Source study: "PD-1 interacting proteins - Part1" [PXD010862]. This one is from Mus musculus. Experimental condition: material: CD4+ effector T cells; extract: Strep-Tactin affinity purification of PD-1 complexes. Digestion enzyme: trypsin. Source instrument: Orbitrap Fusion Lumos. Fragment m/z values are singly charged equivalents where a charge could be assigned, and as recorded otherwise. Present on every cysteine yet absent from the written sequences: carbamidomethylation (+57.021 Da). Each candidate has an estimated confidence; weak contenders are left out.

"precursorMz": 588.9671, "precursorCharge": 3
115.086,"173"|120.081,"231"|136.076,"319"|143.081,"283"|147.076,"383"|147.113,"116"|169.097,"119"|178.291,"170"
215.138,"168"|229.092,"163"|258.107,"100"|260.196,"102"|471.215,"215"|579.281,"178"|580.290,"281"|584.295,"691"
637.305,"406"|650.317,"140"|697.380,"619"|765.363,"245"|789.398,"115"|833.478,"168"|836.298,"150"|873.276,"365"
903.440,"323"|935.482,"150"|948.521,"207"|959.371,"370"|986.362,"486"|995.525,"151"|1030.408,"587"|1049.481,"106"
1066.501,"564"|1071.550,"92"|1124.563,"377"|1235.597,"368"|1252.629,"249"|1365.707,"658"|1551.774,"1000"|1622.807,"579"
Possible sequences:
  AAAGELQEDS[+27.9949]GLHVLAR | 0.35
Measured neutral mass: 1763.879 Da
Annotation:
115.086,"173" (a2)|120.081,"231" (unknown)|136.076,"319" (unknown)|143.081,"283" (b2)|147.076,"383" (unknown)|147.113,"116" (unknown)|169.097,"119" (unknown)|178.291,"170" (unknown)
215.138,"168" (unknown)|229.092,"163" (unknown)|258.107,"100" (int(AGE))|260.196,"102" (unknown)|471.215,"215" (unknown)|579.281,"178" (unknown)|580.290,"281" (unknown)|584.295,"691" (unknown)
637.305,"406" (unknown)|650.317,"140" (unknown)|697.380,"619" (unknown)|765.363,"245" (unknown)|789.398,"115" (unknown)|833.478,"168" (unknown)|836.298,"150" (unknown)|873.276,"365" (unknown)
903.440,"323" (unknown)|935.482,"150" (unknown)|948.521,"207" (unknown)|959.371,"370" (unknown)|986.362,"486" (unknown)|995.525,"151" (y9)|1030.408,"587" (unknown)|1049.481,"106" (unknown)
1066.501,"564" (unknown)|1071.550,"92" (unknown)|1124.563,"377" (y10)|1235.597,"368" (y11-NH3)|1252.629,"249" (y11)|1365.707,"658" (y12)|1551.774,"1000" (y14)|1622.807,"579" (y15)